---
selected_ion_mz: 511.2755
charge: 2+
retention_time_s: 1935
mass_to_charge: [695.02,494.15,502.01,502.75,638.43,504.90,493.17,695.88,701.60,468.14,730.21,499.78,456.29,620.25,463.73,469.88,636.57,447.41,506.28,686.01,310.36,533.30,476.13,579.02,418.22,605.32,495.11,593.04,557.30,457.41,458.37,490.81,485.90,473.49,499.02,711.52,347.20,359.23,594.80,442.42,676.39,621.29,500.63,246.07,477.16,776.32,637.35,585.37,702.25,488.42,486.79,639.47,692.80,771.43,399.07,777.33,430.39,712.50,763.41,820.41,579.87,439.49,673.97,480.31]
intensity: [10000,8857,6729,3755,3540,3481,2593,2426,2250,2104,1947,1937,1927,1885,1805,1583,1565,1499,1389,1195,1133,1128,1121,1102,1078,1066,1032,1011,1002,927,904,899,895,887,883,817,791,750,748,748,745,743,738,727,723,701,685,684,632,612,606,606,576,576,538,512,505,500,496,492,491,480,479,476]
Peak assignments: 246.07 y2 | 359.23 y3 | 506.28 y4 | 605.32 y5 | 676.39 y6 | 763.41 y7 | 820.41 y8 | 776.32 b9 | 399.07 b6-H2O | 502.01 precursor-H2O++
Matches:
1. GSGGSAVFIAR	confident, 99%
Modified residues: none | Formula: C44H72N14O14 | Order not fixed by the main ion series: G1-G3, A10-R11

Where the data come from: Enzyme used for proteolysis: trypsin. Peptide fragmentation: CID. Fragments were measured at unit resolution, so match them within 0.5 m/z.